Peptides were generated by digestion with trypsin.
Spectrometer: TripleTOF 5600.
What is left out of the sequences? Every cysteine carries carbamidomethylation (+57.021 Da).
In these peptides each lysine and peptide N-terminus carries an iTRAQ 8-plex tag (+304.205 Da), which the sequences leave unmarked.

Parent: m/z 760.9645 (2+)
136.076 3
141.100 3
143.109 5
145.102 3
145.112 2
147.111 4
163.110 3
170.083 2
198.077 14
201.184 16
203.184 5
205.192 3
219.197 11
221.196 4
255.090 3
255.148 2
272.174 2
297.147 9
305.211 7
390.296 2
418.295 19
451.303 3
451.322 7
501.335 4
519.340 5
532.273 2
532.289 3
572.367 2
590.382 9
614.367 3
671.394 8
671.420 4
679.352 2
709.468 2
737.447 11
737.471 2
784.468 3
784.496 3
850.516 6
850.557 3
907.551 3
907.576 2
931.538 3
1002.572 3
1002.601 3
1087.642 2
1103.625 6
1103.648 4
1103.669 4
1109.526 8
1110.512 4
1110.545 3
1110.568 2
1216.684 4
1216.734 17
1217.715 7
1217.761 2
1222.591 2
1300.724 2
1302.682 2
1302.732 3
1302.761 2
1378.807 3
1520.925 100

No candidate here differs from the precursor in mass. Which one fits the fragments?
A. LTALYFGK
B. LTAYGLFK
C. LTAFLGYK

Choice C (LTAFLGYK). Matched ions (b and y): 7 for A, 7 for B and 11 for C.

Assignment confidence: confident, 99%
Explained peaks: immonium Y = 136.076, tag ion = 305.211, a(1) = 390.296, b(1) = 418.295, y(1) = 451.322, b(2)-H2O = 501.335, b(2) = 519.340, b(3)-H2O = 572.367, b(3) = 590.382, y(3) = 671.394, b(4) = 737.447, y(4) = 784.496, b(6) = 907.551, y(5) = 931.538, y(6) = 1002.601, y(7) = 1103.648, p = 1520.925